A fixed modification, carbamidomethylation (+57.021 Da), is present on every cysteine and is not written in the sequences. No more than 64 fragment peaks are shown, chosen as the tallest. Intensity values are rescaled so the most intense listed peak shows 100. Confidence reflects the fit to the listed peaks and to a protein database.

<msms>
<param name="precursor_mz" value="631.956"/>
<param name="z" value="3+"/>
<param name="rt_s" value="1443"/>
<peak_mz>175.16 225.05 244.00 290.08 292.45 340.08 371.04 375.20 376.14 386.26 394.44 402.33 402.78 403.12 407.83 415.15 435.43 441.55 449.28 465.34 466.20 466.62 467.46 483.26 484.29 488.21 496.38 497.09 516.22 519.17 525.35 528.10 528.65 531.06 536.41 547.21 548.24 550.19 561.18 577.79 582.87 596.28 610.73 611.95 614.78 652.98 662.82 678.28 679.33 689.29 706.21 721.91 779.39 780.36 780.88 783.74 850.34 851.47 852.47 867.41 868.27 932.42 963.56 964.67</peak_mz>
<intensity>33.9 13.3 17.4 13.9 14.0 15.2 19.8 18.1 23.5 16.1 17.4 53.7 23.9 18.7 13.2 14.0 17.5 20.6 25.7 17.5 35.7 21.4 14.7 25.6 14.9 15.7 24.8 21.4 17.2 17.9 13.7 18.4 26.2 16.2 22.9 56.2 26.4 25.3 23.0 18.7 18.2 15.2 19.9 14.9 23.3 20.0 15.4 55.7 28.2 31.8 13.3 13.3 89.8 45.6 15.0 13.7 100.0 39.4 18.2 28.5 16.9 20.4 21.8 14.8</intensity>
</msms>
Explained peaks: 175.16 -> y1 +R, 375.20 -> y3 +AE, 547.21 -> y5 +GD, 678.28 -> y6 +M, 779.39 -> y7 +T, 850.34 -> y8 +A, 561.18 -> b4, 689.29 -> b5 +Q, 402.33 -> b6++ +N, 466.20 -> b7++ +Q, 415.15 -> b3-H2O, 548.24 -> y5 M+1, 679.33 -> y6 M+1, 780.36 -> y7 M+1, 851.47 -> y8 M+1
Assignment: M[Oxidation]REQQNQLATMGDAER - 0.99
Explained intensity: 42%
Cleavages seen: 10 of 15
Species: Chlamydomonas reinhardtii
Stretches of unproven order: M1-Q4, G12-D13, A14-E15

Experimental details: The specimen is from Chlamydomonas reinhardtii. Recorded for this sample: material: cells; genotype: expressing Venus-3xFLAG-tagged chloroplast protein; treatment: anti-FLAG affinity purification; medium: TP medium, air bubbling, 150 umol photons m-2 s-1 light; extract: FLAG pull-down eluate, in-gel tryptic digest. Cleavage enzyme: trypsin. Data acquired on Orbitrap Fusion Lumos. Fragment m/z values are accurate only to about 0.5.